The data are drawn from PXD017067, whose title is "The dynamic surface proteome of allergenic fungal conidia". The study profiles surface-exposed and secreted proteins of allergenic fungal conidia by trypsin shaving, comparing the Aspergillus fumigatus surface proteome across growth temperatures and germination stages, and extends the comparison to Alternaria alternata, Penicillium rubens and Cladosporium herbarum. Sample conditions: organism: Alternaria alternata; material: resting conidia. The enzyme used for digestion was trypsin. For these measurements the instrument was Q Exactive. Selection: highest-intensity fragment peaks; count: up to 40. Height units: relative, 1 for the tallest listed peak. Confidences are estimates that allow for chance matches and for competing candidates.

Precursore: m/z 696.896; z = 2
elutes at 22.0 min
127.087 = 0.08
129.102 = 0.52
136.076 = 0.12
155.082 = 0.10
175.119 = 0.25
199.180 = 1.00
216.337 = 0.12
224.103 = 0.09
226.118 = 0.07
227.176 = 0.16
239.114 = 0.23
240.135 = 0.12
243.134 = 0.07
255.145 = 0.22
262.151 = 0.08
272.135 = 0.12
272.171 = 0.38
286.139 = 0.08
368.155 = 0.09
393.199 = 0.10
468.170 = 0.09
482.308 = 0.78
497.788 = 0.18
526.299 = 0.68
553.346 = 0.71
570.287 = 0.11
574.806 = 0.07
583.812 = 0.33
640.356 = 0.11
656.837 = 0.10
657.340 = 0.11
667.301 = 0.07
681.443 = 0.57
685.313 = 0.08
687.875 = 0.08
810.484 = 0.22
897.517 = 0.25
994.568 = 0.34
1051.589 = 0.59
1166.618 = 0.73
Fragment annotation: 175.119 (y1 +R), 272.171 (y2 +P), 482.308 (y4 +PI), 553.346 (y5 +A), 681.443 (y6 +K), 810.484 (y7 +E), 897.517 (y8 +S), 994.568 (y9 +P), 497.788 (y9^2), 1051.589 (y10 +G), 526.299 (y10^2), 1166.618 (y11 +D), 583.812 (y11^2), 640.356 (y12^2 +I), 227.176 (b2 +LI), 255.145 (y2-NH3), 574.806 (y11-H2O^2), 199.180 (a2), 127.087 (int(GP-CO)), 155.082 (int(GP)), 286.139 (int(IDG))
Peptide: LIDGPSEKAPIPR
Estimated confidence: firm
Close rivals: -
Formula: C62H105N17O19
Monoisotopic mass: 1391.7773 Da
Explained intensity: 77%
Cleavages seen: 11 of 12
Measured neutral mass: 1391.777 Da
Specificity: one end was not made by the enzyme
Residues the ladder does not order: P10-I11